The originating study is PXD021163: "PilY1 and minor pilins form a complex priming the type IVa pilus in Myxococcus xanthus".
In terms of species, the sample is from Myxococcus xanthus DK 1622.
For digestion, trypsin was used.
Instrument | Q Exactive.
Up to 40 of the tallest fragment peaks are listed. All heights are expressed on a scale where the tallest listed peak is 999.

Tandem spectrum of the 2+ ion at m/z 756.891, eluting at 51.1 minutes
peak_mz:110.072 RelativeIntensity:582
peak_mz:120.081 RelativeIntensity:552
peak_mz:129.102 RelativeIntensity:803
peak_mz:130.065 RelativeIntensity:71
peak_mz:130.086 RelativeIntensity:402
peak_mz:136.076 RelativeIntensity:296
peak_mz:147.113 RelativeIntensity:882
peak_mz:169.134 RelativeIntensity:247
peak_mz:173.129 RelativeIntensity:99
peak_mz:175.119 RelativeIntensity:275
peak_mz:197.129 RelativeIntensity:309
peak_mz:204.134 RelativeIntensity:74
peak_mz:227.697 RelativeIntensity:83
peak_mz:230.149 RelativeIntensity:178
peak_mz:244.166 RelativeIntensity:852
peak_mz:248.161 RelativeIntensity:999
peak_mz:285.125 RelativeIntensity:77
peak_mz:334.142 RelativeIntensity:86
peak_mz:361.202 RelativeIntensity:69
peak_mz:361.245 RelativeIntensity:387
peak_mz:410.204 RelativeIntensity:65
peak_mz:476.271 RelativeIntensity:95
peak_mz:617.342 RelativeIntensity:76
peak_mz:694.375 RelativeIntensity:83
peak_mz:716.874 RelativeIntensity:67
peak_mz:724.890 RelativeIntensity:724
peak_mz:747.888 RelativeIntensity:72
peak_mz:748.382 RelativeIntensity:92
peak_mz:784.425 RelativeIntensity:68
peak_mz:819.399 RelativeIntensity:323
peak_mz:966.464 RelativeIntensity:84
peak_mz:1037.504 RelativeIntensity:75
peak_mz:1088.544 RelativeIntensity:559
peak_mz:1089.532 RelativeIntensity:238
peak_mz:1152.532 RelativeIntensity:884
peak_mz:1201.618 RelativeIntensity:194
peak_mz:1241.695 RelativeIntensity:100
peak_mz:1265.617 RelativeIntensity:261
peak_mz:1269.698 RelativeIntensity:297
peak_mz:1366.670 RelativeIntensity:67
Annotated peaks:
mz,ion
120.08,Imm-F
129.10,y1-H2O
130.09,y1-NH3
147.11,y1
230.15,y2-H2O
248.16,y2
334.14,internal DFA
361.25,y3
410.20,b7++
476.27,y4
617.34,b5
694.38,y6
724.89,precursor-CH4SO++
747.89,precursor-H2O++
748.38,precursor-NH3++
819.40,b7
966.46,b8
1037.50,b9
1152.53,b10
1201.62,b11-CH4SO
1265.62,b11
1366.67,b12
Candidate: RLM[+15.9949]TVSDFADITK
ID confidence: high
Modified residues: oxidation on M3; Backbone bonds with an ion: 7 of 12; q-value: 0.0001; Protein: Large ribosomal subunit protein uL2 (rplB, Q1D772); Species: Myxococcus xanthus; Precursor neutral mass: 1511.767 Da